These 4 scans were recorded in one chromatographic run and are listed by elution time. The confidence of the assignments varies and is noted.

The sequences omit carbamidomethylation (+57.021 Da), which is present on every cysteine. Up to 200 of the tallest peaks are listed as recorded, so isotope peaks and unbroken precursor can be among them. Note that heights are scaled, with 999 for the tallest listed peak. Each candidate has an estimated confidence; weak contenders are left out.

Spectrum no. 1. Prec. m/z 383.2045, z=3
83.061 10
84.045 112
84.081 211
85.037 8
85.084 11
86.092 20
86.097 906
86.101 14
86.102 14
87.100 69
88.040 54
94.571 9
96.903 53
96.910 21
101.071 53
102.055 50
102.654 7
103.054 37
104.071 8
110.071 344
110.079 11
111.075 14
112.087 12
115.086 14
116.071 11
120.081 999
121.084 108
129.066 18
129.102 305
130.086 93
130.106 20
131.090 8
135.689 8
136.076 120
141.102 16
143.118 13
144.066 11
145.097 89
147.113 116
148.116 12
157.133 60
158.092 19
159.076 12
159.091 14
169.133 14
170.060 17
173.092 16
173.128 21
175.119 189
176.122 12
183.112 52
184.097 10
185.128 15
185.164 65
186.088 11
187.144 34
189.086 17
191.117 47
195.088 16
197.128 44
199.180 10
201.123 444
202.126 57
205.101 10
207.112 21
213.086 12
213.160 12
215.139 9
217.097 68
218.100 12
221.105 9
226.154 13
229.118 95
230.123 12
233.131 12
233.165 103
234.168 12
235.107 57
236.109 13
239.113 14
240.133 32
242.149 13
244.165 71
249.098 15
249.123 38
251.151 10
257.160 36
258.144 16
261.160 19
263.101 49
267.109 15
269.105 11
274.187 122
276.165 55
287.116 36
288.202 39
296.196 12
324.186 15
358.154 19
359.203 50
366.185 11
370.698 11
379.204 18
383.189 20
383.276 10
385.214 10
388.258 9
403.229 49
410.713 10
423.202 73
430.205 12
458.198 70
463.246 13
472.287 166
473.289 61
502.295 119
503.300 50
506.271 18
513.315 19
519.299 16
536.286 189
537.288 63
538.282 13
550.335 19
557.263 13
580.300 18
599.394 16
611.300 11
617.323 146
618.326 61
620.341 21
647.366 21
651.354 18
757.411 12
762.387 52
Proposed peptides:
- LFEHTMLQK picked at isotope +1 [60%]
Neutral mass: 1146.592 Da (M+1 peak)
Fragment annotation: y_1 = 147.113, y_3 = 388.258, y_4 = 519.299, y_5 = 620.341, y_6 = 757.411, y_6^2 = 379.204, b_2 = 261.160, y_1-H2O = 129.102, y_1-NH3 = 130.086, y_2-H2O = 257.160, y_2-NH3 = 258.144, y_6-NH3^2 = 370.698, a_2 = 233.165, imm E-H2O = 84.045, imm K-NH3 = 84.081, imm L/I = 86.097, imm Q = 101.071, imm E = 102.055, imm H = 110.071, imm F = 120.081, imm K-NH3 M+1 = 85.084, imm L/I M+1 = 87.100, imm H M+1 = 111.075, imm F M+1 = 121.084, y_1-H2O M+1 = 130.106, y_1-NH3 M+1 = 131.090, y_1 M+1 = 148.116, a_2 M+1 = 234.168

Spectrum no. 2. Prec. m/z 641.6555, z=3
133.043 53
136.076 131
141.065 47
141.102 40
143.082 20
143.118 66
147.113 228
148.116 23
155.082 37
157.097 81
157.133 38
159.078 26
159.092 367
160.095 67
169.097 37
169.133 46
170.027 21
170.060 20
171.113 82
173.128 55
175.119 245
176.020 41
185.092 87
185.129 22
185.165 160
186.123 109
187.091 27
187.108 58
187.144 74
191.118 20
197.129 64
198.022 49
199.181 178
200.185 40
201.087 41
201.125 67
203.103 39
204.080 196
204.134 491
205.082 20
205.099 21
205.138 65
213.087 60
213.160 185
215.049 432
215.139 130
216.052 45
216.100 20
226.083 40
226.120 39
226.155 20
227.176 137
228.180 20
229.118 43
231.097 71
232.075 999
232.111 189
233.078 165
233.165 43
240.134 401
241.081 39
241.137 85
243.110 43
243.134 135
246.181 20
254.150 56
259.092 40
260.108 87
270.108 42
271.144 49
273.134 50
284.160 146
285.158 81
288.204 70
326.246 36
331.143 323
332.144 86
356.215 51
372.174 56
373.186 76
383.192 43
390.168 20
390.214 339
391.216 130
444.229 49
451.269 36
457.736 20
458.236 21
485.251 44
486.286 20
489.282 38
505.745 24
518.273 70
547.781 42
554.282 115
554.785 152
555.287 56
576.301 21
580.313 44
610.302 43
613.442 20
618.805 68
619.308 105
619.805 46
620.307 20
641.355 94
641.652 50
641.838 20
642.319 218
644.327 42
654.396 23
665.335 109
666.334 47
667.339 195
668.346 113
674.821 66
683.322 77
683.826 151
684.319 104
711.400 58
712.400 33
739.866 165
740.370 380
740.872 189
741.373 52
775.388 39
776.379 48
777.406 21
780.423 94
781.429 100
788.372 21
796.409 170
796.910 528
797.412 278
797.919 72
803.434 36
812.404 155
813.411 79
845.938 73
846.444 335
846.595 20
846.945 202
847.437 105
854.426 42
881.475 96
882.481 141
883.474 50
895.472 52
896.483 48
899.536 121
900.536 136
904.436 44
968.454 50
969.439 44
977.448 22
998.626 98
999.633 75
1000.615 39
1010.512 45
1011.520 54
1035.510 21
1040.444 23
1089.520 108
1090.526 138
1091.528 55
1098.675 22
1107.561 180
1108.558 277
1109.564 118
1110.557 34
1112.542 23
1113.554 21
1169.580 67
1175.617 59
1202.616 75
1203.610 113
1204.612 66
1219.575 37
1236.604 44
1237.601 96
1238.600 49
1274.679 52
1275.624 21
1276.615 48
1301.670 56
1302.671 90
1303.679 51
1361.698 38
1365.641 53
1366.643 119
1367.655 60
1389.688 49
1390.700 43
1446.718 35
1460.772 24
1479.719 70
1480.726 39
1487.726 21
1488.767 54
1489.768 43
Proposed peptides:
- ACVLLEEPDRYSVWGK picked at isotope +1 [99%]
Neutral mass: 1921.945 Da (M+1 peak)
Fragment annotation: y_1 = 147.113, y_2 = 204.134, y_3 = 390.214, y_4 = 489.282, y_7 = 895.472, y_8 = 1010.512, y_9 = 1107.561, y_9^2 = 554.282, y_10 = 1236.604, y_10^2 = 618.805, y_11 = 1365.641, y_11^2 = 683.322, y_12^2 = 739.866, y_13^2 = 796.409, y_14^2 = 845.938, b_2 = 232.075, b_3 = 331.143, b_4 = 444.229, y_2-H2O = 186.123, y_2-NH3 = 187.108, y_3-NH3 = 373.186, y_9-NH3 = 1090.526, y_10-NH3 = 1219.575, a_2 = 204.080, int(VLL) = 326.246, int(LLE) = 356.215, int(LEE) = 372.174, imm C(cam) = 133.043, imm Y = 136.076, imm W = 159.092, y_1 M+1 = 148.116, imm W M+1 = 160.095, a_2 M+1 = 205.082, y_2 M+1 = 205.138, b_2 M+1 = 233.078, b_3 M+1 = 332.144, y_3 M+1 = 391.216, y_9^2 M+1 = 554.785, y_9^2 M+2 = 555.287, y_10^2 M+1 = 619.308, y_10^2 M+2 = 619.805, y_10^2 M+3 = 620.307, y_11^2 M+1 = 683.826, y_12^2 M+1 = 740.370, y_12^2 M+2 = 740.872, y_12^2 M+3 = 741.373, y_13^2 M+1 = 796.910, y_13^2 M+2 = 797.412, y_13^2 M+3 = 797.919, y_14^2 M+1 = 846.444, y_14^2 M+2 = 846.945, y_7 M+1 = 896.483, y_8 M+1 = 1011.520, y_9-NH3 M+1 = 1091.528, y_9 M+1 = 1108.558, y_9 M+2 = 1109.564, y_10 M+1 = 1237.601, y_10 M+2 = 1238.600, y_11 M+1 = 1366.643, y_11 M+2 = 1367.655

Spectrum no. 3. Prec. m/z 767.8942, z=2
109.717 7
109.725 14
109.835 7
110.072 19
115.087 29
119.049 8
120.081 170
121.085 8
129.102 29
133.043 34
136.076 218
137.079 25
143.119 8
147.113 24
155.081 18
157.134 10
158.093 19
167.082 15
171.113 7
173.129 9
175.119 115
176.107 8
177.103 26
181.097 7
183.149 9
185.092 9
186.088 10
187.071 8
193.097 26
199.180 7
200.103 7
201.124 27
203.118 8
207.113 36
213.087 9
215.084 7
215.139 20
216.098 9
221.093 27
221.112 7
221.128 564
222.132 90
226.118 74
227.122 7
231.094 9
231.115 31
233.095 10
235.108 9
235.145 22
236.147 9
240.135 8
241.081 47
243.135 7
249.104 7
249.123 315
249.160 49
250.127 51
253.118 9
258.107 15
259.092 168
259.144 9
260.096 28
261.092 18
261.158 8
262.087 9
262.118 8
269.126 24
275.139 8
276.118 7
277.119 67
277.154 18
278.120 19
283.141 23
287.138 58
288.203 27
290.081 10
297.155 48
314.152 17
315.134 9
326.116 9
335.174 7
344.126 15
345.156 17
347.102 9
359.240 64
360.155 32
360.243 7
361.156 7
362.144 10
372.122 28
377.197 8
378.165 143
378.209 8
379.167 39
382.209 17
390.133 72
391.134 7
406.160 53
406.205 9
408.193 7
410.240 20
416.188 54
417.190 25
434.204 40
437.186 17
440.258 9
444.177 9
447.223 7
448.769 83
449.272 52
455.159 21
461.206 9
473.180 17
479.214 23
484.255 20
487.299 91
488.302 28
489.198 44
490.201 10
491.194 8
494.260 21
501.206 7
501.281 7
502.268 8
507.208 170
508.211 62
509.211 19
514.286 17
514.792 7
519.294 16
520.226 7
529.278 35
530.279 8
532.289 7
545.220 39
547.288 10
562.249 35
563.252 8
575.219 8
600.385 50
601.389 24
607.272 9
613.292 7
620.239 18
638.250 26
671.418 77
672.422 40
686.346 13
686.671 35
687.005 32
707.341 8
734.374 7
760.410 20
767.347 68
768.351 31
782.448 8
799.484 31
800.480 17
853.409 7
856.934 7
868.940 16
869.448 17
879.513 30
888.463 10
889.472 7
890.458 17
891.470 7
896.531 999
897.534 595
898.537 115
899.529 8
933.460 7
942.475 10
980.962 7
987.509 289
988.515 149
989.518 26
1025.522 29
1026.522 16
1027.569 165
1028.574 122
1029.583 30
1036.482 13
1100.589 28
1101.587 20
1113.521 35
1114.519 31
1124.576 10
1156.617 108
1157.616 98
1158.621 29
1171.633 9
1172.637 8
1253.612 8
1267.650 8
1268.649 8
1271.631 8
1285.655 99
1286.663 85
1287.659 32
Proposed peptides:
- TFEEMPQAIQALR picked at isotope +1 [99%]
Neutral mass: 1533.774 Da (M+1 peak)
Fragment annotation: y_1 = 175.119, y_2 = 288.203, y_3 = 359.240, y_4 = 487.299, y_5 = 600.385, y_6 = 671.418, y_7 = 799.484, y_8 = 896.531, y_8^2 = 448.769, y_9 = 1027.569, y_9^2 = 514.286, y_10 = 1156.617, y_11 = 1285.655, b_2 = 249.123, b_3 = 378.165, b_4 = 507.208, b_5 = 638.250, y_1-NH3 = 158.093, y_7-NH3 = 782.448, y_8-NH3^2 = 440.258, y_11-H2O = 1267.650, b_2-H2O = 231.115, b_3-H2O = 360.155, b_4-H2O = 489.198, b_5-H2O = 620.239, a_2 = 221.128, a_4 = 479.214, int(QA) = 200.103, int(PQ) = 226.118, int(EM-CO) = 233.095, int(EE-H2O) = 241.081, int(EE) = 259.092, int(EM) = 261.092, int(FE) = 277.119, int(PQA) = 297.155, int(EEM-H2O) = 372.122, int(EEM) = 390.133, int(FEE) = 406.160, int(PQAI) = 410.240, imm F = 120.081, imm F M+1 = 121.085, a_2 M+1 = 222.132, int(PQ) M+1 = 227.122, b_2 M+1 = 250.127, int(EE) M+1 = 260.096, int(FE) M+1 = 278.120, y_3 M+1 = 360.243, b_3-H2O M+1 = 361.156, b_3 M+1 = 379.167, int(EEM) M+1 = 391.134, y_8^2 M+1 = 449.272, y_4 M+1 = 488.302, b_4-H2O M+1 = 490.201, b_4 M+1 = 508.211, b_4 M+2 = 509.211, y_9^2 M+1 = 514.792, y_5 M+1 = 601.389, y_6 M+1 = 672.422, y_7 M+1 = 800.480, y_8 M+1 = 897.534, y_8 M+2 = 898.537, y_9 M+1 = 1028.574, y_9 M+2 = 1029.583, y_10 M+1 = 1157.616, y_10 M+2 = 1158.621, y_11-H2O M+1 = 1268.649, y_11 M+1 = 1286.663, y_11 M+2 = 1287.659

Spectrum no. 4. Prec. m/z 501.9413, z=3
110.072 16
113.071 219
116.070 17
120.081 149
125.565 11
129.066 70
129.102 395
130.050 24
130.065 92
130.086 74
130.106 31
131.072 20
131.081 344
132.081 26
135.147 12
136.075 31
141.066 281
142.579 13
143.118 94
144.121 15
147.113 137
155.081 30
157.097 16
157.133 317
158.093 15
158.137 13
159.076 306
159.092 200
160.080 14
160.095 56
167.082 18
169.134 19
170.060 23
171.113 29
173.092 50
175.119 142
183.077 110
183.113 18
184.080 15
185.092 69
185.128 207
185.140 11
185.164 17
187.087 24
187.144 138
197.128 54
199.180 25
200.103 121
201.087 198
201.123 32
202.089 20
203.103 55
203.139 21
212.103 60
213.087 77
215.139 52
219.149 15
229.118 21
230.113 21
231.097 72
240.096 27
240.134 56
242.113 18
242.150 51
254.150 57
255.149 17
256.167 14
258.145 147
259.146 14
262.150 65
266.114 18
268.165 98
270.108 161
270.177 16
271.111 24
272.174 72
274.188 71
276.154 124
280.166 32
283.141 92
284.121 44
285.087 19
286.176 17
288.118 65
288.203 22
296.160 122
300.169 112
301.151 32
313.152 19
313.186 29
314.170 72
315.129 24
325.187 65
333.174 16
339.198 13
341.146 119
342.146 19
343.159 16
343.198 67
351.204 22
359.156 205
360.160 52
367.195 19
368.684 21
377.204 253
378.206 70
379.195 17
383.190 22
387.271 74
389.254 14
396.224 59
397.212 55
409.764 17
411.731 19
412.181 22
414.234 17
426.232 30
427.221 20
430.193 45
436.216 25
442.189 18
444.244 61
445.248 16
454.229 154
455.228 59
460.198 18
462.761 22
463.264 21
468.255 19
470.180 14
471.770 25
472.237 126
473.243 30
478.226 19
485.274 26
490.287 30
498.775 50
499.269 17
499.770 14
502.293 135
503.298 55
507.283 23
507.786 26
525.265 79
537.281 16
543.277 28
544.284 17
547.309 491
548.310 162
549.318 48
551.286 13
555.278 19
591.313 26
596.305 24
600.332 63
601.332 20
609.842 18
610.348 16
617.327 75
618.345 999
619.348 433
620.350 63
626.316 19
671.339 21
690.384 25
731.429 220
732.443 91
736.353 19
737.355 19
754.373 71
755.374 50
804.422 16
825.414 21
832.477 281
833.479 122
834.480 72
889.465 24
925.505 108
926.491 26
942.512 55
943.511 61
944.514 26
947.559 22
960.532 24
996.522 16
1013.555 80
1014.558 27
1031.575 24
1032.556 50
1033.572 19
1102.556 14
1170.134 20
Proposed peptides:
- GTEAIAQTLAGLTEK picked at isotope +1 [99%]
Neutral mass: 1502.802 Da (M+1 peak)
Fragment annotation: y_1 = 147.113, y_2 = 276.154, y_3 = 377.204, y_4 = 490.287, y_5 = 547.309, y_6 = 618.345, y_7 = 731.429, y_8 = 832.477, y_9 = 960.532, y_10 = 1031.575, b_2 = 159.076, b_3 = 288.118, b_4 = 359.156, b_5 = 472.237, b_6 = 543.277, b_7 = 671.339, y_1-H2O = 129.102, y_1-NH3 = 130.086, y_2-H2O = 258.145, y_6-H2O = 600.332, y_9-NH3 = 943.511, y_9-H2O^2 = 471.770, y_10-H2O = 1013.555, y_10-H2O^2 = 507.283, b_2-H2O = 141.066, b_3-H2O = 270.108, b_4-H2O = 341.146, b_5-H2O = 454.229, b_6-H2O = 525.265, b_8-H2O = 754.373, a_2 = 131.081, a_5 = 444.244, int(AG) = 129.066, int(GL-CO) = 143.118, int(AI-CO) = 157.133, int(GL) = 171.113, int(EA-CO) = 173.092, int(EA-H2O) = 183.077, int(AI) = 185.128, int(TL-CO) = 187.144, int(TL-H2O) = 197.128, int(AQ) = 200.103, int(EA) = 201.087, int(TE-CO) = 203.103, int(QT-H2O) = 212.103, int(TE-H2O) = 213.087, int(TL) = 215.139, int(QT) = 230.113, int(TE) = 231.097, int(LAG) = 242.150, int(AIA) = 256.167, int(TLA-H2O) = 268.165, int(AQT-H2O) = 283.141, int(TLA) = 286.176, int(EAI-H2O) = 296.160, int(AQT) = 301.151, int(IAQ) = 313.186, int(EAI) = 314.170, int(QTL-H2O) = 325.187, int(QTL) = 343.198, int(IAQT) = 414.234, int(GL-CO) M+1 = 144.121, int(AI-CO) M+1 = 158.137, b_2 M+1 = 160.080, int(EA-H2O) M+1 = 184.080, int(EA) M+1 = 202.089, y_2-H2O M+1 = 259.146, b_3-H2O M+1 = 271.111, b_4-H2O M+1 = 342.146, b_4 M+1 = 360.160, y_3 M+1 = 378.206, a_5 M+1 = 445.248, b_5-H2O M+1 = 455.228, b_5 M+1 = 473.243, y_10-H2O^2 M+1 = 507.786, b_6 M+1 = 544.284, y_5 M+1 = 548.310, y_5 M+2 = 549.318, y_6-H2O M+1 = 601.332, y_6 M+1 = 619.348, y_6 M+2 = 620.350, b_8-H2O M+1 = 755.374, y_8 M+1 = 833.479, y_8 M+2 = 834.480, y_9-NH3 M+1 = 944.514, y_10-H2O M+1 = 1014.558

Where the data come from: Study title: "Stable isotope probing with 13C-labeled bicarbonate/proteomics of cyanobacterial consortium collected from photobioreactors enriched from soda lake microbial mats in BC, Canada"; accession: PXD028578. Sample details: organism: cyanobacterial consortium (Candidatus Phormidium alkaliphilum with heterotrophic bacteria); material: cell pellet; treatment: 13C-bicarbonate (2% 13C); setting: stirred photobioreactor, 16:8 h light:dark. The sample was digested using trypsin. Recorded with HCD fragmentation (instrument: Q Exactive).